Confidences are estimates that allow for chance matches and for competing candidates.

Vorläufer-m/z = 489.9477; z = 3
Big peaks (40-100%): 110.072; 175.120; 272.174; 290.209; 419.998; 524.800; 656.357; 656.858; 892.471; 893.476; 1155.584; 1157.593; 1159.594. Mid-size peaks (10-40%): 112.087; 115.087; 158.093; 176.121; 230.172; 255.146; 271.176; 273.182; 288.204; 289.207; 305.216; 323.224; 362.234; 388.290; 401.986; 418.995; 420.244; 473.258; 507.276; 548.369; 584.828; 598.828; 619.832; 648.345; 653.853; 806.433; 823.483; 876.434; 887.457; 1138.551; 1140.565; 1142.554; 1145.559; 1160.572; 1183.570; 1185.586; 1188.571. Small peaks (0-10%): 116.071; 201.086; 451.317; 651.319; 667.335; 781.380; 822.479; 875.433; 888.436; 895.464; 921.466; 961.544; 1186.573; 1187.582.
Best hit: (tmtpro)-DSPC(cam)K(tmtpro)PR
Conf.: secure, 98%
Elemental formula: C50[13C]14H108N14[15N]4O18S
Precursor mass error: +3.5 ppm
Intensity explained: 20%
Bond coverage: 4 of 6
Observed mass: 1466.821 Da
Peak identities:
imm R-NH3: 112.087
y1-NH3: 158.093
y1: 175.120
y1 13C: 176.121
y2-NH3: 255.146
y2: 272.174
cleaved tag: 305.216
b1: 420.244
b2: 507.276
y6^2: 524.800

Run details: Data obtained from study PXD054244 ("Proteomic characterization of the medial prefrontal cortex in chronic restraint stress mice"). The sample was taken from Mus musculus. Sample conditions: material: medial prefrontal cortex. Protease used: trypsin. Instrument = Orbitrap Fusion Lumos.